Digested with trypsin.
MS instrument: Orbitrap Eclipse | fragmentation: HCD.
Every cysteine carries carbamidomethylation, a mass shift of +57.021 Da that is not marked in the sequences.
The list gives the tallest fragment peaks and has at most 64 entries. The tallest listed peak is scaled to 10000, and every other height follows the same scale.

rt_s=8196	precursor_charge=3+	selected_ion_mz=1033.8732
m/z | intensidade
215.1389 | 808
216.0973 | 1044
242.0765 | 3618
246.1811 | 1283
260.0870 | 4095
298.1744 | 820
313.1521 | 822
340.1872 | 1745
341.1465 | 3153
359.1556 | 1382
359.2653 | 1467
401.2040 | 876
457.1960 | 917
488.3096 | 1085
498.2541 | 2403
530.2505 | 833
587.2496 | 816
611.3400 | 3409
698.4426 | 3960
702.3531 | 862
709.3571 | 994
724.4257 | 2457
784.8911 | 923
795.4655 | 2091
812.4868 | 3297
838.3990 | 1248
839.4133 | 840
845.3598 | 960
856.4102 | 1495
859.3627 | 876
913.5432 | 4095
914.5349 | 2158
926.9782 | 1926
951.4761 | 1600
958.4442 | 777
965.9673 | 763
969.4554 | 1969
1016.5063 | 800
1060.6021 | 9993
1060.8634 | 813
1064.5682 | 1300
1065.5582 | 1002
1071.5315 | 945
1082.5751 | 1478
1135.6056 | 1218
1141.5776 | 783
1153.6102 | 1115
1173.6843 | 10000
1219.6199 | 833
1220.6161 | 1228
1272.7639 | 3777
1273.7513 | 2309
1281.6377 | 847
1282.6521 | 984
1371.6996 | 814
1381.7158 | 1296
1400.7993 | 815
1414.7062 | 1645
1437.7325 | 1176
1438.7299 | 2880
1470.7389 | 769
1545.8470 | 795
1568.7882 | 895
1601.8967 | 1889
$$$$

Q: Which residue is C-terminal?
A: Lysine (K).

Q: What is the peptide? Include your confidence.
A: {"DGSVPLSAEILAGGCAGGSQVIFTNPLEIVK": "99%"}

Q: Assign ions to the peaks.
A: [(216.0973, "internal SQ"), (242.0765, "b3-H2O"), (246.1811, "y2"), (260.0870, "b3"), (298.1744, "internal PLS"), (313.1521, "internal TNP"), (340.1872, "internal PLE"), (341.1465, "b4-H2O"), (359.1556, "b4"), (359.2653, "y3"), (401.2040, "internal LSAE"), (488.3096, "y4"), (498.2541, "internal PLSAE"), (611.3400, "internal PLSAEI"), (698.4426, "y6"), (709.3571, "b8-H2O"), (795.4655, "y7-NH3"), (812.4868, "y7"), (838.3990, "b9-H2O"), (856.4102, "b9"), (913.5432, "y8"), (951.4761, "b10-H2O"), (1060.6021, "y9"), (1064.5682, "b11-H2O"), (1082.5751, "b11"), (1135.6056, "b12-H2O"), (1153.6102, "b12"), (1173.6843, "y10"), (1272.7639, "y11"), (1400.7993, "y12"), (1601.8967, "y15")]

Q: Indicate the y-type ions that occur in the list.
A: y2, y3, y4, y6, y7, y8, y9, y10, y11, y12 and y15.